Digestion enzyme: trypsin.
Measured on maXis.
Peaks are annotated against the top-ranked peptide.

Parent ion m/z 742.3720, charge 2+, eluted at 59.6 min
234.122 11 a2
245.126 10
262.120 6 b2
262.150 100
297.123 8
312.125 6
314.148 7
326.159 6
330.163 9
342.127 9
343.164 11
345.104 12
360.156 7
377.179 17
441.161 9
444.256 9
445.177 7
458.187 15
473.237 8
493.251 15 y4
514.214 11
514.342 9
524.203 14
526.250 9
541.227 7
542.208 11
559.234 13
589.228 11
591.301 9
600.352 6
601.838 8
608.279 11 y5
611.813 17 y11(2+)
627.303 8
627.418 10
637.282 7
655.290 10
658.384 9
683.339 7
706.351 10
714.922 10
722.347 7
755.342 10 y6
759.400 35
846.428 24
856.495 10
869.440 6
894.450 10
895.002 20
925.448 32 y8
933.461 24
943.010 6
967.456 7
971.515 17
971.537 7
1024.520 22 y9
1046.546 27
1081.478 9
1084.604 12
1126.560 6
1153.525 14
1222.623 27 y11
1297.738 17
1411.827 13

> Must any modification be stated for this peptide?
None to report.

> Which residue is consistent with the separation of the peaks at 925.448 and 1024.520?
It works out to 99.072, which fits valine (V) (residue mass 99.068).

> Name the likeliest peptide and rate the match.
NFPTVGLFDGNFR, 0.99

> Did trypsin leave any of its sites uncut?
There are none.

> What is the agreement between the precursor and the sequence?
The computed m/z is 742.3701; the error is therefore +2.6 ppm.

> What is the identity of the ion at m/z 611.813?
The signal at m/z 611.813 is annotated y11(2+): the last 11 residues (PTVGLFDGNFR), charge 2+.